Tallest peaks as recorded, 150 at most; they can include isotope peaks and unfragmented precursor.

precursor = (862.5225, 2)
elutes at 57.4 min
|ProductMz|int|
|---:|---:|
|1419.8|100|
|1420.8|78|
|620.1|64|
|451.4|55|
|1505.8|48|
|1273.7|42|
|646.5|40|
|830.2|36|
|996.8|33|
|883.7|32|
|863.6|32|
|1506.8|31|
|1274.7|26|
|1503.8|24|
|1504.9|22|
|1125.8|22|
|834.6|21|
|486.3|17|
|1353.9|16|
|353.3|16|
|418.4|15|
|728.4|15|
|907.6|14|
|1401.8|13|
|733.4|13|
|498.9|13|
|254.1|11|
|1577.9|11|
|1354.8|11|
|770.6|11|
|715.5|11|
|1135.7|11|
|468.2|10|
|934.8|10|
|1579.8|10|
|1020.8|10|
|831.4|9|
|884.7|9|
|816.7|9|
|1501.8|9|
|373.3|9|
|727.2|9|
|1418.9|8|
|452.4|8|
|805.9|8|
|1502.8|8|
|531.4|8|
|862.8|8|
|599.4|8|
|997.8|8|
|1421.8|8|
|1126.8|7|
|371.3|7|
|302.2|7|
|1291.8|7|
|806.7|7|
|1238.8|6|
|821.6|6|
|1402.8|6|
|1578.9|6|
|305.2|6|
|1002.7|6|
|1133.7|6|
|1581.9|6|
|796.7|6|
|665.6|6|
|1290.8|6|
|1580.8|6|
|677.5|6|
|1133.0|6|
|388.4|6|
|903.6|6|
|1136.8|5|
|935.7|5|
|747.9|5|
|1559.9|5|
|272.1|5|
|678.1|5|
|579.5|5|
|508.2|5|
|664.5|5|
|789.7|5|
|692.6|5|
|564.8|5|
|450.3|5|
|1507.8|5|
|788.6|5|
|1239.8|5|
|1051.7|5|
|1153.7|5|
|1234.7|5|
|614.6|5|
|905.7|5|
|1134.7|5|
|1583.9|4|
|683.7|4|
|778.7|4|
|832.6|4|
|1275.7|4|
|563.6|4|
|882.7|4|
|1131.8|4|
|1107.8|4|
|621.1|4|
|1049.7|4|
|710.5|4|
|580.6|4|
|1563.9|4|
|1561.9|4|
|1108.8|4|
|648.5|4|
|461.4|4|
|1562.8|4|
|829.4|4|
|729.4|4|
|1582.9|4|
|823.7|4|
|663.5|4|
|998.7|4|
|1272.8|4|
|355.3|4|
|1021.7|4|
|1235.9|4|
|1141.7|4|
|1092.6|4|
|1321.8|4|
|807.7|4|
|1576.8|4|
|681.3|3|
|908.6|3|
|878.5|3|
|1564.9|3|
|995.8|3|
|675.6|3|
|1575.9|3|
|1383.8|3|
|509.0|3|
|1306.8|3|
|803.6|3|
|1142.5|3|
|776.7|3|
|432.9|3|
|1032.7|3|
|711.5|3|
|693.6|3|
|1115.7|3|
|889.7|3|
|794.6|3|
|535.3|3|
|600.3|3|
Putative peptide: [Acetyl]-AASVDLELK[iTRAQ8plex]K[iTRAQ8plex]
Certainty: 0.99
Could also be: none found
Precursor mass error: -2.1 ppm; Intensity explained: 31%; From protein: Prefoldin subunit 1 (Pfdn1, A0A8I6A4I0); Measured neutral mass: 1723.030 Da; Residues whose order the peaks leave open: A1-A2
Labelled peaks: 254.1 b3-18 | 272.1 b3 | 353.3 b4-18 | 371.3 b4 | 451.4 y1 | 452.4 y1 13C | 468.2 b5-18 | 486.3 b5 | 599.4 b6 | 600.3 b6 13C | 620.1 y5^2 | 710.5 b7-18 | 727.2 y7^2 | 728.4 b7 | 729.4 b7 13C | 770.6 y8^2 | 883.7 y2 | 884.7 y2 13C | 996.8 y3 | 997.8 y3 13C | 1125.8 y4 | 1126.8 y4 13C | 1238.8 y5 | 1239.8 y5 13C | 1273.7 b9 | 1274.7 b9 13C | 1353.9 y6 | 1354.8 y6 13C

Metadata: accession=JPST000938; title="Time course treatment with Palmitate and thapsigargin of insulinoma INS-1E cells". Sample source (organism): Rattus rattus. The sample: material: INS-1E insulinoma cells; strain: INS-1E. Proteins were digested with trypsin. MS instrument: LTQ Orbitrap Velos | fragmentation: CID. MS2 resolution: low (0.5 m/z tolerance).